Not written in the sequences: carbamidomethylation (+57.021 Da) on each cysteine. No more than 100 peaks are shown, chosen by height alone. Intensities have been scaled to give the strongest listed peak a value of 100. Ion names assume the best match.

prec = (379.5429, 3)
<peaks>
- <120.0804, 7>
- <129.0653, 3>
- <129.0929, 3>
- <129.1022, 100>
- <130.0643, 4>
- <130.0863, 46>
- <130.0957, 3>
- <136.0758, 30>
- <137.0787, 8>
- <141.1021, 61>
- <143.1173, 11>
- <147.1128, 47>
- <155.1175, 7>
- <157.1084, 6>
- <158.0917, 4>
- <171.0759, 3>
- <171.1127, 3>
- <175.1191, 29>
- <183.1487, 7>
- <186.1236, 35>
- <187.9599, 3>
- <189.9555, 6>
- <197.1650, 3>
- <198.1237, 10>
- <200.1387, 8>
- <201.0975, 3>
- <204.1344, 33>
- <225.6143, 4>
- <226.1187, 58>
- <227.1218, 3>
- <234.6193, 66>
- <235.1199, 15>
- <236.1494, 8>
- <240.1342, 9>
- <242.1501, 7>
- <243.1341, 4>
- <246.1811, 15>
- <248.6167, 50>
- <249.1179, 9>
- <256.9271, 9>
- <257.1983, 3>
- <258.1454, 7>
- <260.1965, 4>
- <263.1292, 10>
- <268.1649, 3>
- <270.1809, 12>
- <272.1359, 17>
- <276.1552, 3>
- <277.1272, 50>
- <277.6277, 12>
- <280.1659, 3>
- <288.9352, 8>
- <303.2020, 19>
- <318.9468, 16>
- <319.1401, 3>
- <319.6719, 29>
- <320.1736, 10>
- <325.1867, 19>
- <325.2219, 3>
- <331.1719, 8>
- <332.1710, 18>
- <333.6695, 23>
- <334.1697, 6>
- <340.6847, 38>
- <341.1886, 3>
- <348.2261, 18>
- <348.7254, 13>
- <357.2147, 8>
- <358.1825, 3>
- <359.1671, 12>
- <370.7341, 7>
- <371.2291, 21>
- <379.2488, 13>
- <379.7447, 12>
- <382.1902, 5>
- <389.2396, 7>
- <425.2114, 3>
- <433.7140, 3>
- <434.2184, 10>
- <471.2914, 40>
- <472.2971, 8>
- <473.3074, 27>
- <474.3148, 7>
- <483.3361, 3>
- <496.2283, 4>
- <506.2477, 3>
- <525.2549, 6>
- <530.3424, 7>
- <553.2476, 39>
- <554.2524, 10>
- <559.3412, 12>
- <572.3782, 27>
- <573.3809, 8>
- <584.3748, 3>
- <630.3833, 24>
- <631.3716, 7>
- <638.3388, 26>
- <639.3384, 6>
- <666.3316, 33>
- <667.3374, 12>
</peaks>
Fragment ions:
147.11 y1 +K
246.18 y2 +V
471.29 y4 +PQ
236.15 y4^2+
584.37 y5 +I
272.14 b2 +RD
359.17 b3 +S
496.23 b4 +H
248.62 b4^2+
553.25 b5 +G
277.13 b5^2+
666.33 b6 +I
333.67 b6^2+
129.10 y1-18
130.09 y1-17
357.21 y3-17
331.17 a3
525.25 a5
638.34 a6
268.16 int(GIP)
325.19 int(PQV)
249.12 b4^2+ iso1
277.63 b5^2+ iso1
334.17 b6^2+ iso1
472.30 y4 iso1
554.25 b5 iso1
639.34 a6 iso1
667.34 b6 iso1
Top hit: RDSHGIPQVK
Confidence in the match: near certain, 99%
Mods: none
Monoisotopic mass: 1135.6098 Da
Precursor mass error: -2.6 ppm
Matched intensity: 41%
Specificity: one end was not made by the enzyme

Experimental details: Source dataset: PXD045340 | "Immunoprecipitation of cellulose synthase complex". Sample organism: Arabidopsis thaliana. Sample conditions: material: seedlings; genotype: expressing LTi6b-GFP; treatment: control bait LTi6b-GFP; time: 10 days old; extract: GFP-Trap immunoprecipitation, on-bead trypsin digest. Proteolysis was carried out with trypsin. Run on Q Exactive, fragmented with HCD.